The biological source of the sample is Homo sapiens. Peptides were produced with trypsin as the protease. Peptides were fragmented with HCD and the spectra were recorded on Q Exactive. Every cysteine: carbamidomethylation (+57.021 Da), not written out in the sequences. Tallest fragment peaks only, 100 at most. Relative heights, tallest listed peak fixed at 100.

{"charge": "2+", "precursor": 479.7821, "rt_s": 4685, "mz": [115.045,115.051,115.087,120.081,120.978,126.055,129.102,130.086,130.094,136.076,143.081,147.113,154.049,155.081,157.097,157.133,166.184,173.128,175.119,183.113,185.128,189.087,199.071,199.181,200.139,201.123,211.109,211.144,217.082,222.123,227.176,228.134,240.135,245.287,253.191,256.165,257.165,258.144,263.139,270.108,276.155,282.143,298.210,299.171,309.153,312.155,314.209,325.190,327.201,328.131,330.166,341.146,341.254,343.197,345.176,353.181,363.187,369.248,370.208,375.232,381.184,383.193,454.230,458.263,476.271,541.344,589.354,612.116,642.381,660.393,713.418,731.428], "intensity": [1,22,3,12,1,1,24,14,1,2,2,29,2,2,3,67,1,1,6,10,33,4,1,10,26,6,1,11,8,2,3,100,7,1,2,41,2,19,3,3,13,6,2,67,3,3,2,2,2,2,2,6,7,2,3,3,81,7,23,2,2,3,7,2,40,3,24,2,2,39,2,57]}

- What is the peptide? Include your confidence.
  [Carbamyl]-AIAALISEK
Match confidence: strong

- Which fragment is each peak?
  228.13 b2 | 363.19 y3 | 157.13 internal IA-CO | 299.17 b3 | 731.43 y7 | 256.17 internal IAA | 476.27 y4 | 660.39 y6 | 185.13 internal IA | 147.11 y1 | 200.14 a2 | 129.10 y1-H2O | 589.35 y5 | 370.21 b4 | 115.05 b1 | 258.14 y2-H2O | 130.09 y1-NH3 | 276.16 y2 | 183.11 internal IS-H2O | 199.18 internal LI-CO | 217.08 internal SE | 369.25 internal IAAL | 201.12 internal IS | 189.09 internal SE-CO | 345.18 y3-H2O | 312.16 internal ISE-H2O | 115.09 internal AA-CO | 227.18 internal LI | 458.26 y4-H2O | 143.08 internal AA | 298.21 internal ALI | 314.21 internal LIS | 713.42 y7-H2O | 642.38 y6-H2O | 330.17 internal ISE | 173.13 internal IS-CO | 199.07 internal SE-H2O

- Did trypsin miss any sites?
  No.

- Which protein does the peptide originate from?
  DnaJ homolog subfamily C member 10 (DNAJC10, Q8IXB1), residues 770 to 778.

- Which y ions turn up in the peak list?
  y1, y2, y3, y4, y5, y6 and y7.